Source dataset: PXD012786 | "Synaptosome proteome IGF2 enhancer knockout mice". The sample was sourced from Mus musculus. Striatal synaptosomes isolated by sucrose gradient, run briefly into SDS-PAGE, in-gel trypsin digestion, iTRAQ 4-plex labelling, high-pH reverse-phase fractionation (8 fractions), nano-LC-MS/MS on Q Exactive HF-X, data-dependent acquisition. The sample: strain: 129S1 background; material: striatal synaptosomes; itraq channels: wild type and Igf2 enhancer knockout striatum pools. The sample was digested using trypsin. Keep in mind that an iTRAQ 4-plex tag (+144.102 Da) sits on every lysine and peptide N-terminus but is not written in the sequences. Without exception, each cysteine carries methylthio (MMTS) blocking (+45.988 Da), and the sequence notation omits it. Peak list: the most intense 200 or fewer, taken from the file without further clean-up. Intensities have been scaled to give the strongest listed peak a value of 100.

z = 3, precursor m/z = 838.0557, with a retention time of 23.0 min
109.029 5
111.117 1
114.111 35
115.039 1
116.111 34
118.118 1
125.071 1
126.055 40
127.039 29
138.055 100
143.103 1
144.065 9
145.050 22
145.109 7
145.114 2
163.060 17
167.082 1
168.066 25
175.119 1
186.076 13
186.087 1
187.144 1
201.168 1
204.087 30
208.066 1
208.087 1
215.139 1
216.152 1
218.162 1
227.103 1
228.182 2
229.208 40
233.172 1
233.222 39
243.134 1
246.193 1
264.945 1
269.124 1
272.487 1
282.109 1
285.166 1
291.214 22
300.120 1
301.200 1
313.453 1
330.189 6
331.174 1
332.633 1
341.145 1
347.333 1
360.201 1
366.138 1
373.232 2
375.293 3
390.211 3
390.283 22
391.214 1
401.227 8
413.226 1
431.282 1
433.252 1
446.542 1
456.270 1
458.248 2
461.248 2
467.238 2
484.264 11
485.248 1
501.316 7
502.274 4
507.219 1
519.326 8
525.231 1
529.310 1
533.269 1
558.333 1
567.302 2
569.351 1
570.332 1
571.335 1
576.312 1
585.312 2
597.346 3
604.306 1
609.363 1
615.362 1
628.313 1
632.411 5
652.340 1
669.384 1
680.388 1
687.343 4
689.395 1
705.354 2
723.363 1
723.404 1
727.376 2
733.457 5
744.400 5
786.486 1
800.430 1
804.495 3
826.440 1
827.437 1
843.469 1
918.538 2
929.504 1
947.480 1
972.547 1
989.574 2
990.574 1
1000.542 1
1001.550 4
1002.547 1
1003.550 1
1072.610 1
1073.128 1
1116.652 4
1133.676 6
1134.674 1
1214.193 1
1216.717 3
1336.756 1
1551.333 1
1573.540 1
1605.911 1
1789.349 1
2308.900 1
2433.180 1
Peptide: AN[Glycan:HexNAc2Hex6]ATIEVK (prob. 90%)
Modifications: an N-glycan of composition HexNAc2Hex6 on N2; Calculated monoisotopic mass: 2511.1452 Da; Share of listed intensity explained: 57%; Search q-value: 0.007; From protein: Neuroplastin (Nptn, P97300); Protein positions: 227-234; Observed mass: 2511.145 Da; Residues whose order the peaks leave open: none
Ions assigned: tag reporter = 114.111 | tag reporter = 116.111 | oxonium HexNAc fragment = 138.055 | oxonium HexNAc fragment = 144.065 | intact tag = 145.109 | oxonium HexNAc-2H2O = 168.066 | oxonium HexNAc-H2O = 186.076 | internal-NA = 186.087 | internal-TI-CO = 187.144 | oxonium HexNAc = 204.087 | internal-TI = 215.139 | internal-IE = 243.134 | y1 = 291.214 | b2 = 330.189 | a3 = 373.232 | y2 = 390.283 | b3 = 401.227 | b4-H2O = 484.264 | b4-NH3 = 485.248 | y3-H2O = 501.316 | b4 = 502.274 | y3 = 519.326 | b5-H2O = 597.346 | b5 = 615.362 | y4 = 632.411 | b6-NH3 = 727.376 | y5 = 733.457 | b6 = 744.400 | y6 = 804.495 | b7 = 843.469 | y7 = 918.538 | Y0 = 1133.676 | Y0 isotope = 1134.674 | Y1 = 1336.756